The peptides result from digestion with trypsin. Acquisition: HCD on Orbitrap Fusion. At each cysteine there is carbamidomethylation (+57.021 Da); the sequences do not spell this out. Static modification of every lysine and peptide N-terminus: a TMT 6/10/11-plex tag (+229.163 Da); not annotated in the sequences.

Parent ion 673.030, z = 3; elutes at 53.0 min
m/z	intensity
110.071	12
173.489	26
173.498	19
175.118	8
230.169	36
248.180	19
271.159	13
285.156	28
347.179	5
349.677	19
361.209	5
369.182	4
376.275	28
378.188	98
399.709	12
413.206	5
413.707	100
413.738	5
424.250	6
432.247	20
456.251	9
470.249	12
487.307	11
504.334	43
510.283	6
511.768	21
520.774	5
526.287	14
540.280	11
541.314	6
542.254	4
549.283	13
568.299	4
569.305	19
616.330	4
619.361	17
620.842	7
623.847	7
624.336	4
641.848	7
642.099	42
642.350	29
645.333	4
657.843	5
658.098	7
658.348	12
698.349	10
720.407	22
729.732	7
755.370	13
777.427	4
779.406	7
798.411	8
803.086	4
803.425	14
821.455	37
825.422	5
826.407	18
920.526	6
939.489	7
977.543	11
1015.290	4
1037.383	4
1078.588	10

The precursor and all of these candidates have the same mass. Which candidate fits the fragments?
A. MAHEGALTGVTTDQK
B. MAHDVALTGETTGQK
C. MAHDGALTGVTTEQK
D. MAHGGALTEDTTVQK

Candidate A, MAHEGALTGVTTDQK. b and y ions matched to peaks: 22 for A, 6 for B, 6 for C and 8 for D.

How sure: very strong, 99%
Labelled peaks: b6^2+ = 413.71, b5^2+ = 378.19, y2 = 504.33, y5 = 821.46, tag ion = 230.17, b3^2+ = 285.16, y1 = 376.28, y4 = 720.41, b8-H2O^2+ = 511.77, b2 = 432.25, b3 = 569.31, b4^2+ = 349.68, b6 = 826.41, y3 = 619.36, b5 = 755.37, b9^2+ = 549.28, b7^2+ = 470.25, immonium H = 110.07, b9-H2O^2+ = 540.28, y7 = 977.54, y2-NH3 = 487.31, b4 = 698.35, y8 = 1078.59, a6 = 798.41, b7 = 939.49, a3 = 541.31, y6 = 920.53, b1 = 361.21, b8^2+ = 520.77, b5-H2O^2+ = 369.18